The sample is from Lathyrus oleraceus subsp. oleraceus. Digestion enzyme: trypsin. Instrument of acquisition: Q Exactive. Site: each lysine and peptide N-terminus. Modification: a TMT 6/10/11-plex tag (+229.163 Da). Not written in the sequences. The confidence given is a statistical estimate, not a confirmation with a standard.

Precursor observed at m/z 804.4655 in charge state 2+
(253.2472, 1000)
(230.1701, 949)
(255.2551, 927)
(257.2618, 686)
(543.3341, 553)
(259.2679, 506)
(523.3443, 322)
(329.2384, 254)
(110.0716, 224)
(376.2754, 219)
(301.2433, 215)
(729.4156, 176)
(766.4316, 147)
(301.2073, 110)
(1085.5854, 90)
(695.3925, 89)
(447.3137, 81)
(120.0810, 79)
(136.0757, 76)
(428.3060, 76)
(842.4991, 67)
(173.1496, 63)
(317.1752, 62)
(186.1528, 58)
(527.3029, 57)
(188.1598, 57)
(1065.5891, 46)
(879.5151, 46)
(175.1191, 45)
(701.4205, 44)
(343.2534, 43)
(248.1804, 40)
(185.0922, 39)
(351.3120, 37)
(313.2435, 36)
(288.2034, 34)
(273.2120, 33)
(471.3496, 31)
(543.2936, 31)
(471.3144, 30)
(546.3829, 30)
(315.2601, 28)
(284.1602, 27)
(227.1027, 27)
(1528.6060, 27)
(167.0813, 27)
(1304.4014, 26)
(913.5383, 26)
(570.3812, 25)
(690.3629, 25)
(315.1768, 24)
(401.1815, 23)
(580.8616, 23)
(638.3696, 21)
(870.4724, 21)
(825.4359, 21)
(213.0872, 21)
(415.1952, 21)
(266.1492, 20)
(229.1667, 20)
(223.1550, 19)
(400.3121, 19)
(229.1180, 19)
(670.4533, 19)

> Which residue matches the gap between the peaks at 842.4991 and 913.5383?
The peaks are 71.0392 apart, matching alanine (A) with residue mass 71.0371.

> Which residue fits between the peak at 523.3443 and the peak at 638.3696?
It works out to 115.0253, which fits aspartate (D) (residue mass 115.0269).

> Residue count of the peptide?
Residues: 10.

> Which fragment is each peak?
- y1 +K, 376.28
- y2 +F, 523.34
- y3 +D, 638.37
- y4 +G, 695.39
- y5 +A, 766.43
- y6 +L, 879.52
- y7 +W, 1065.59
- b1 +V, 329.24
- b2 +V, 428.31
- b3 +D, 543.33
- b4 +W, 729.42
- b5 +L, 842.50
- b6 +A, 913.54
- b8 +GD, 1085.59
- a1, 301.24
- a2, 400.31
- a4, 701.42
- internal VDW, 401.18
- internal DWL, 415.20
- F immonium, 120.08
- tag ion, 230.17

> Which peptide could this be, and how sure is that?
VVDWLAGDFK
Certainty: confident, 99%

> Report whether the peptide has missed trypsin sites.
Count: 0.

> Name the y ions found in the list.
y1, y2, y3, y4, y5, y6 and y7.

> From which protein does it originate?
Stromal 70 kDa heat shock-related protein, chloroplastic (HSP70, Q02028, Pisum sativum), residues 297 to 306; the same sequence is also encoded elsewhere (other genes: 2).